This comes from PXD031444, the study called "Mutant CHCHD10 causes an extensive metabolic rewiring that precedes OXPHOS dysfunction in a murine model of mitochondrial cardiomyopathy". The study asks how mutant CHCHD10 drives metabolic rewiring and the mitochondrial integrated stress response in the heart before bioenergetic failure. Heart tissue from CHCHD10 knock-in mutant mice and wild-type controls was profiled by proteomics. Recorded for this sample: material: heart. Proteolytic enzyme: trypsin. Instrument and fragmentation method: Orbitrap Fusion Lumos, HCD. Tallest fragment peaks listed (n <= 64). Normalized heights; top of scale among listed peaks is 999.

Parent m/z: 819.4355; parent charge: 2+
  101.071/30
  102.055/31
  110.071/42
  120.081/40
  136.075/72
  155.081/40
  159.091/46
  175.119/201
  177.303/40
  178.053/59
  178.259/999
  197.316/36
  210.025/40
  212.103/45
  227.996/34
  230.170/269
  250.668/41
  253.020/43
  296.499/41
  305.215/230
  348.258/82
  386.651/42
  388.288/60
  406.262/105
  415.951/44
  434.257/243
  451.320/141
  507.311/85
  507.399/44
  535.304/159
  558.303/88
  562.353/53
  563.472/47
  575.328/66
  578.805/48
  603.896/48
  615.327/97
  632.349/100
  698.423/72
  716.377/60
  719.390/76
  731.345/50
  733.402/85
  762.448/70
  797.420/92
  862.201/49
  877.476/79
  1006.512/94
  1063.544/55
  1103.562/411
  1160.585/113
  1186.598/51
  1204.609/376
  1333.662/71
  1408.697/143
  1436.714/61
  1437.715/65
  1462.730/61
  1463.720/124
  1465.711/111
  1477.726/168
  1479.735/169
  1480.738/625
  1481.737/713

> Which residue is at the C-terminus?
That is arginine (R).

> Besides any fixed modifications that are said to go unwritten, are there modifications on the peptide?
Yes, report a TMTpro tag on the N-terminus.

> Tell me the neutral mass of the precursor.
The m/z less the proton mass (1.00728), all multiplied by 2, is 1636.856 Da.

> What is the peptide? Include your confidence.
1. (+304.21)-ETPSWTGPGFVR	99%

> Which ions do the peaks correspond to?
102.055  imm(E)
120.081  imm(F)
159.091  imm(W)
175.119  y1
212.103  int GPG
305.215  tag ion
406.262  a1
434.257  b1
507.311  a2
535.304  b2
558.303  y5-17
575.328  y5
615.327  y6-17
632.349  b3
716.377  y7-17
719.390  b4
733.402  y7
1006.512  b6
1063.544  b7
1103.562  y10
1160.585  b8
1186.598  y11-18
1204.609  y11

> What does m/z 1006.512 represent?
m/z 1006.512, ion b6, the first 6 residues (ETPSWT), charge 1+.